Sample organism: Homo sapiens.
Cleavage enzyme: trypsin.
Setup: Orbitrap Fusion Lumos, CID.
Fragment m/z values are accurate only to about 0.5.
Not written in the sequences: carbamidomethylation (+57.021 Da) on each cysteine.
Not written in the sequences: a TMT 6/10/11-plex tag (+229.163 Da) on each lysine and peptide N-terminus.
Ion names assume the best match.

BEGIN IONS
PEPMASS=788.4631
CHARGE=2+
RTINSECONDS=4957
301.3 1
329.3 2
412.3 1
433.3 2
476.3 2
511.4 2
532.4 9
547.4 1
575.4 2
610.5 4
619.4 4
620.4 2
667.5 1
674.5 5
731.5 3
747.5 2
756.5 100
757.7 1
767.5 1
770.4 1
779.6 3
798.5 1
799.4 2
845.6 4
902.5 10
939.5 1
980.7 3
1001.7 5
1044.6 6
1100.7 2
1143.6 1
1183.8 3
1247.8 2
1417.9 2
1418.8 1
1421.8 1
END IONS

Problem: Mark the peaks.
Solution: 532.4 -> y3, 845.6 -> y6, 902.5 -> y7, 1001.7 -> y8, 1247.8 -> y10, 329.3 -> b1, 476.3 -> b2, 575.4 -> b3, 674.5 -> b4, 1044.6 -> b8, 1143.6 -> b9, 301.3 -> a1, 547.4 -> a3, 779.6 -> prec-H2O++

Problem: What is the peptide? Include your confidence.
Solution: VM(+15.99)VVGPTDVGK (prob. 99%)

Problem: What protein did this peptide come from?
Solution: Polyribonucleotide 5'-hydroxyl-kinase Clp1 (CLP1, Q92989), residues 117 to 127.